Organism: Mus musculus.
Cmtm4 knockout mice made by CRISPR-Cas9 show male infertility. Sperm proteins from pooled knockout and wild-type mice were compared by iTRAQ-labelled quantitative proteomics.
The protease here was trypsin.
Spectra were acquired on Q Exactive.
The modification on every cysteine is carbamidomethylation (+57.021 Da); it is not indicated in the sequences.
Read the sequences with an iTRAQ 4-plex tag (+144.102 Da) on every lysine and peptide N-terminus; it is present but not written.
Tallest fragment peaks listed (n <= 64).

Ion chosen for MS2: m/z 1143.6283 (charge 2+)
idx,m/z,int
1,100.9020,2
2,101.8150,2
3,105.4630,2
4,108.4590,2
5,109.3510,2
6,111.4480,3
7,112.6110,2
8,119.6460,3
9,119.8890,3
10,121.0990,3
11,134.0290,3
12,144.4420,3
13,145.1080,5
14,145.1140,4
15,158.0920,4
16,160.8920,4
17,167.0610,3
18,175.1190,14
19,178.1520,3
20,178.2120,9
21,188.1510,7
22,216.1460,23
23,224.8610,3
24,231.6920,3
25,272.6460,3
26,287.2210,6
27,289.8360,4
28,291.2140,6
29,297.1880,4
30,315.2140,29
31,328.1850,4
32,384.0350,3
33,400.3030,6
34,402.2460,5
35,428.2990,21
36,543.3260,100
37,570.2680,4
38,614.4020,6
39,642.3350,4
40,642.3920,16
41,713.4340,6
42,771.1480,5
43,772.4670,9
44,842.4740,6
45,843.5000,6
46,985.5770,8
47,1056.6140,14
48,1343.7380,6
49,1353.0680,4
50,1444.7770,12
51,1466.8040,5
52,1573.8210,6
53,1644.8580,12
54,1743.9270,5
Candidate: AVLDVAETGTEAAAATGVIGGIR 0.99
Modifications: only the fixed ones
Monoisotopic mass: 2285.2349 Da
Mass error: +3.1 ppm
Cleavages seen: 15 of 22
From protein: Serine protease inhibitor A3K (Serpina3k, P07759)
Position in protein: 361-383
Protein's organism: Mus musculus
Neutral mass: 2285.242 Da
Order taken from the database: G9-E11, T16-G17, V18-I19, G20-I22
Assignments:
y1	175.12
y4	402.25
y6	614.40
y8	772.47
y9	843.50
y11	985.58
y12	1056.61
y15	1343.74
y16	1444.78
y17	1573.82
y18	1644.86
y19	1743.93
b1	216.15
b2	315.21
b3	428.30
b4	543.33
b5	642.39
b6	713.43
b7	842.47
y1-NH3	158.09
a1	188.15
a2	287.22
a3	400.30
internal VLD	328.19
whole tag	145.11